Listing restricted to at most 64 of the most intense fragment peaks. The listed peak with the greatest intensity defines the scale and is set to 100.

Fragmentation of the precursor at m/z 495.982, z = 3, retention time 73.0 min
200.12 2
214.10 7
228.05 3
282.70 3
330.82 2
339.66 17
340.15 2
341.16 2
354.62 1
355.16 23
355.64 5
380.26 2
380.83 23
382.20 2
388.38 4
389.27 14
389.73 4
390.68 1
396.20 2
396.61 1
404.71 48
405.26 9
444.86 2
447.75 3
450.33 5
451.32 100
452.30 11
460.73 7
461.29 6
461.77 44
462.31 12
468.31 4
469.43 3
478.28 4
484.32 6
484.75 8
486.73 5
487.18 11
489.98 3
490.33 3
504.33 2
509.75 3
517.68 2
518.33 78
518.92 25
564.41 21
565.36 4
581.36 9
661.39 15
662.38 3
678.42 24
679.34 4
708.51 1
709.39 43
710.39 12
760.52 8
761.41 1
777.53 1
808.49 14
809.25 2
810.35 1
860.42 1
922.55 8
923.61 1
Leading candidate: [+304.2071]-YLQVNLK[+304.2071]
Confidence: 0.99
Elemental formula: C57[13C]14H118N12[15N]4O17
Protein match: Small ribosomal subunit protein uS4 (rpsD, A0A291Q476)
Organism: Streptomyces formicae
Measured neutral mass: 1484.924 Da
Peaks accounted for: 451.32 (y1); 564.41 (y2); 282.70 (y2²⁺); 678.42 (y3); 339.66 (y3²⁺); 777.53 (y4); 389.27 (y4²⁺); 468.31 (b1); 581.36 (b2); 709.39 (b3); 808.49 (b4); 404.71 (b4²⁺); 922.55 (b5); 461.77 (b5²⁺); 518.33 (b6²⁺); 661.39 (y3-NH3); 760.52 (y4-NH3); 452.30 (y1 iso1); 565.36 (y2 iso1); 662.38 (y3-NH3 iso1); 679.34 (y3 iso1); 710.39 (b3 iso1); 761.41 (y4-NH3 iso1); 923.61 (b5 iso1)

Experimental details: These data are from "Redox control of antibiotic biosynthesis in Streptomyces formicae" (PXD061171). Sample: Streptomyces formicae. The sample: material: whole-cell biomass; medium: SFM agar; time: 5 days growth. Enzyme used for proteolysis: trypsin. Instrument = Orbitrap Eclipse; fragmentation = CID. Expect fragment mass errors of up to 0.5 m/z.